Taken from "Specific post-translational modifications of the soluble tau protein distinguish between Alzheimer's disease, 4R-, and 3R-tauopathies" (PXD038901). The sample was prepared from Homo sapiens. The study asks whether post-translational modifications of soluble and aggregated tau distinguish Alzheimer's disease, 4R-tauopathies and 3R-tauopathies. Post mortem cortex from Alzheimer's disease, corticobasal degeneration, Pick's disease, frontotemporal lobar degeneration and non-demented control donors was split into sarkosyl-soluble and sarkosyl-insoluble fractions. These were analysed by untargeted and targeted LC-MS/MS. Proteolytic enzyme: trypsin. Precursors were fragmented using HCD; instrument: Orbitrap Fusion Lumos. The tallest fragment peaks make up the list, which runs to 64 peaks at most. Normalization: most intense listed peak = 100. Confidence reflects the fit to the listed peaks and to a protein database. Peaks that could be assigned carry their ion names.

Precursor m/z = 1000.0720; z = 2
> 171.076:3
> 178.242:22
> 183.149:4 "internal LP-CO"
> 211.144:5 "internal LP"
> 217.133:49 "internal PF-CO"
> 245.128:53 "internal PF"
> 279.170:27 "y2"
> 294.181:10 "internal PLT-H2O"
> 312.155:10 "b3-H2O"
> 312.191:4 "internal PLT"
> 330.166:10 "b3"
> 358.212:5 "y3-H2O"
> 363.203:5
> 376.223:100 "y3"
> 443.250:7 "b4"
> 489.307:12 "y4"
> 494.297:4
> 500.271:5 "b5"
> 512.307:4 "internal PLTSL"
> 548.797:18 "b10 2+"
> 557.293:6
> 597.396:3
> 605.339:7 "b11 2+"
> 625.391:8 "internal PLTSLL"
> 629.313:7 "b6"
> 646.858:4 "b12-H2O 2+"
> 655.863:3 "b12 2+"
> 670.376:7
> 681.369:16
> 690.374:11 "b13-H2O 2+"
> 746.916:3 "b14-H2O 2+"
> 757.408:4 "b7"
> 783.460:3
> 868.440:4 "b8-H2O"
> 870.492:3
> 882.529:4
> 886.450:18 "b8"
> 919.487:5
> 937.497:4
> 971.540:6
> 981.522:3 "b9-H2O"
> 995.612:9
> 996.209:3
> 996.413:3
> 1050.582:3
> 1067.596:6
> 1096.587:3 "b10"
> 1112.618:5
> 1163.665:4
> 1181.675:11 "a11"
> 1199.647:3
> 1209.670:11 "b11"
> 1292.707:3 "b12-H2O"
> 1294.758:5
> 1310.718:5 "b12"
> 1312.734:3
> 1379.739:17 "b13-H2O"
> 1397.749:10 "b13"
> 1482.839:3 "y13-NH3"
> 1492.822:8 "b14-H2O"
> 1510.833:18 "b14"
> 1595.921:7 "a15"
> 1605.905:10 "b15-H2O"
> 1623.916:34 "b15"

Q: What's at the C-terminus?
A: L/I, leucine or isoleucine.

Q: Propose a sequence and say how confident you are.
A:
1. DTLLGEKELPLTSLLPFL: near certain